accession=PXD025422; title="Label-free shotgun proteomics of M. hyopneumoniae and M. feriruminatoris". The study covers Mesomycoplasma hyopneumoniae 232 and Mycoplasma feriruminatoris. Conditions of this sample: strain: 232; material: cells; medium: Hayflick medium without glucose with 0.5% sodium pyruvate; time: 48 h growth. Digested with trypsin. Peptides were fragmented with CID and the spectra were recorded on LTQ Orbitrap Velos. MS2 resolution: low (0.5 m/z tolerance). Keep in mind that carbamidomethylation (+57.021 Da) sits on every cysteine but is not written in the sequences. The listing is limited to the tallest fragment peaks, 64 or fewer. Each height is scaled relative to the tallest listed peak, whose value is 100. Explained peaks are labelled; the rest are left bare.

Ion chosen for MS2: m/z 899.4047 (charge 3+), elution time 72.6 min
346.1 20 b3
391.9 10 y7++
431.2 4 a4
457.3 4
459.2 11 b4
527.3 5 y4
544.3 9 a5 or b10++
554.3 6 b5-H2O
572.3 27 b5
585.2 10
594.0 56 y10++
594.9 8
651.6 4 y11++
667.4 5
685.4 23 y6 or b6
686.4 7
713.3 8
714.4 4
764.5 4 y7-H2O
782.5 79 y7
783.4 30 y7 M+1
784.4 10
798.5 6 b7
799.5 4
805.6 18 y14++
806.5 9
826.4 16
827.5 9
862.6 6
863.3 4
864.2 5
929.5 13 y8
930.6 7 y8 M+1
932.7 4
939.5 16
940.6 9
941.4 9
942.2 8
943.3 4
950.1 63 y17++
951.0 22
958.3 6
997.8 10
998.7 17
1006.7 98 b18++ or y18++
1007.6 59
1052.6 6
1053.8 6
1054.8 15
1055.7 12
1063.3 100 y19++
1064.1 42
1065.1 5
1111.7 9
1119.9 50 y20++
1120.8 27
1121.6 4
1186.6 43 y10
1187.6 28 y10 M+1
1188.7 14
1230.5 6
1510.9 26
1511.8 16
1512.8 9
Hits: {"DDDLLIISSDHGNDPCFPGTNHTR": 0.99}
Modifications: only the fixed ones | Chemical formula: C112H170N34O42S | Monoisotopic mass: 2695.1933 Da | Precursor error: -0.4 ppm | Bonds covered: 10 of 23 | Source protein: Phosphopentomutase (DeoB, Q601I1) | Location: 367-390 | Residues whose order the peaks leave open: S8-D10, H11-N13, P15-C16, P18-T20, N21-R24